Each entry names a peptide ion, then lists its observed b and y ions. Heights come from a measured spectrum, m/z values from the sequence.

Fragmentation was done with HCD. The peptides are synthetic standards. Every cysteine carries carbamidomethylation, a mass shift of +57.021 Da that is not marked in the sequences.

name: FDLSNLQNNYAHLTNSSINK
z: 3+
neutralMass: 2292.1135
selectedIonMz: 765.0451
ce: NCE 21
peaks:
261.16  3 y2
263.10  34 b2
376.19  21 b3
463.22  11 b4
507.27  5 y9++
542.79  5 y10++
577.26  6 b5
624.32  8 y11++
662.35  5 y6
681.34  8 y12++
690.35  11 b6
709.33  2 b12++
738.37  41 y13++
763.39  5 y7
802.39  89 y14++
818.40  4 b7
858.94  41 y15++
876.48  4 y8
915.96  58 y16++
932.45  1 b8
959.47  100 y17++
1013.54  2 y9
1016.02  41 y18++
1073.53  14 y19++
1074.01  16 b19++
1084.57  1 y10
1209.55  2 b10

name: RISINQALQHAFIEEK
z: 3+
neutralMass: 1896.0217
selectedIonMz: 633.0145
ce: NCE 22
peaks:
147.11  11 y1
276.16  40 y2
356.71  12 b6++
392.23  21 b7++
405.20  4 y3
437.23  14 y7++
448.77  5 b8++
501.26  3 y8++
518.28  3 y4
557.80  4 y9++
581.33  20 b10++
584.35  3 b5
616.85  24 b11++
665.35  4 y5
690.38  14 b12++
712.41  4 b6
736.39  12 y6
746.92  11 b13++
783.45  14 b7
811.44  100 b14++
873.45  20 y7
875.97  34 b15++
896.53  12 b8
1001.51  15 y8
1024.59  9 b9
1114.59  5 y9

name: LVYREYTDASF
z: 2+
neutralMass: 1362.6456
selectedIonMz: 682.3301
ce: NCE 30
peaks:
166.09  100 y1
213.16  26 b2
253.12  96 y2
324.16  3 y3
412.72  1 b6++
463.24  2 b7++
520.76  21 b8++
532.32  6 b4
540.23  2 y5
556.27  3 b9++
599.79  4 b10++
661.37  8 b5
824.43  15 b6
925.48  12 b7
988.44  2 y8
1040.50  88 b8
1111.54  59 b9
1151.50  19 y9
1198.57  31 b10
1250.57  2 y10

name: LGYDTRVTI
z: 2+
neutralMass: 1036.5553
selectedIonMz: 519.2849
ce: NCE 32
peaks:
132.10  10 y1
171.11  18 b2
233.15  8 y2
334.18  3 b3
353.68  2 b6++
434.23  3 y7++
449.20  3 b4
453.74  2 b8++
488.32  5 y4
589.37  56 y5
704.39  47 y6
706.35  7 b6
805.42  5 b7
867.46  38 y7
906.47  8 b8
924.48  100 y8

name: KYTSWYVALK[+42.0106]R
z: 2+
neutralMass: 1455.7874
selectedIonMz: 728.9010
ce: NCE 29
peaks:
175.12  11 y1
292.17  20 b2
345.22  6 y2
393.21  9 b3
458.31  7 y3
480.25  5 b4
529.35  23 y4
628.41  31 y5
666.32  9 b5
791.48  61 y6
829.39  5 b6
928.46  6 b7
977.56  34 y7
999.49  3 b8
1064.59  51 y8
1112.58  2 b9
1165.64  100 y9
1328.70  49 y10